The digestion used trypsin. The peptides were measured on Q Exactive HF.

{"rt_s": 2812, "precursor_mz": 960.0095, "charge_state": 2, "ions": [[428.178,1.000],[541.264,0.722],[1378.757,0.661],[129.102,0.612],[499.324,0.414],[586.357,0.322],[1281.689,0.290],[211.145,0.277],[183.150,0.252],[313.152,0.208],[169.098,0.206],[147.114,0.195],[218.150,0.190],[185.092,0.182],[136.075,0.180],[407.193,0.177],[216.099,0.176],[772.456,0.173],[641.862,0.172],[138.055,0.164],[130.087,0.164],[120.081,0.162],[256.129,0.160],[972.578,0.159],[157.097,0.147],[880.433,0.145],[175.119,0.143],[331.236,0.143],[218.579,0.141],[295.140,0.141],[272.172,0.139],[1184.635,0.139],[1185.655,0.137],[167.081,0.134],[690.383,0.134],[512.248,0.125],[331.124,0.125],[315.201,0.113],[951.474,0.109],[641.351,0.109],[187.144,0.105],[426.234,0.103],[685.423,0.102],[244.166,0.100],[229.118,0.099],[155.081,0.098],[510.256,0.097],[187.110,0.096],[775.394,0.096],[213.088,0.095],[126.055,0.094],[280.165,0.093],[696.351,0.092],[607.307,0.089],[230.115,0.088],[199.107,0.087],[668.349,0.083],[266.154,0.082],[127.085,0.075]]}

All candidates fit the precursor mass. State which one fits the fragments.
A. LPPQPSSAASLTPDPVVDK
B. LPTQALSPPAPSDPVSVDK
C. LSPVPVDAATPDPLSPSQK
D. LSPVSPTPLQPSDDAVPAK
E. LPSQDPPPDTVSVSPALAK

Chosen: E (LPSQDPPPDTVSVSPALAK). Matched b and y ions by option: 2 for A, 2 for B, 1 for C, 3 for D and 15 for E.

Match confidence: almost certain, 99%
Peak labels:
m/z 147.114: y1
m/z 218.150: y2
m/z 331.236: y3
m/z 499.324: y5
m/z 586.357: y6
m/z 685.423: y7
m/z 772.456: y8
m/z 972.578: y10
m/z 1184.635: y12
m/z 1281.689: y13
m/z 641.351: y13^2+
m/z 1378.757: y14
m/z 211.145: b2
m/z 426.234: b4
m/z 541.264: b5
m/z 129.102: y1-H2O
m/z 130.087: y1-NH3
m/z 280.165: b3-H2O
m/z 183.150: a2
m/z 157.097: int(PS-CO)
m/z 167.081: int(PS-H2O)
m/z 169.098: int(PA)
m/z 185.092: int(PS)
m/z 187.110: int(VS)
m/z 213.088: int(DP)
m/z 216.099: int(SQ)
m/z 256.129: int(SPA)
m/z 295.140: int(PSQ-H2O)
m/z 313.152: int(PSQ)
m/z 331.124: int(SQD)
m/z 407.193: int(DPPP)
m/z 428.178: int(PSQD)
m/z 510.256: int(PPDTV)
m/z 607.307: int(PPPDTV)